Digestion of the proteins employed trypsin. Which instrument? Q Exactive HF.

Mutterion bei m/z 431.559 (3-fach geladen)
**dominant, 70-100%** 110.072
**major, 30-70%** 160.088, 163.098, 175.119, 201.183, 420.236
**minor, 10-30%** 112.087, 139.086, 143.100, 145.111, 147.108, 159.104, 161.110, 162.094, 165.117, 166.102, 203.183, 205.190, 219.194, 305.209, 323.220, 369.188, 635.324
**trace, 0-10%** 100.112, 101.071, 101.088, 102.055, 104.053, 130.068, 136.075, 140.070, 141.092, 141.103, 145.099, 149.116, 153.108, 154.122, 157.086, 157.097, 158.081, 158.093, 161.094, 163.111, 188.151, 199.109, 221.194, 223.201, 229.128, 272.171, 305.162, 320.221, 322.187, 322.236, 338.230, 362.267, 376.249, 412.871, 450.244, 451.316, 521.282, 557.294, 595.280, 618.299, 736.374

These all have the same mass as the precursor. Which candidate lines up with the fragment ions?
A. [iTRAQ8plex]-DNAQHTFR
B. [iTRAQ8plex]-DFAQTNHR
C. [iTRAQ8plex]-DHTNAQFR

Candidate C, [iTRAQ8plex]-DHTNAQFR. Looking at matched b and y ions, we get 3 for A, 2 for B and 8 for C.

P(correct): 99%
Assignments: [(101.071, "Imm-Q"), (110.072, "Imm-H"), (112.087, "Imm-R-NH3"), (158.093, "y1-NH3"), (175.119, "y1"), (305.162, "y2-NH3"), (305.209, "intact tag"), (322.187, "y2"), (420.236, "b1"), (450.244, "y3"), (521.282, "y4"), (557.294, "b2"), (618.299, "y5-NH3"), (635.324, "y5"), (736.374, "y6")]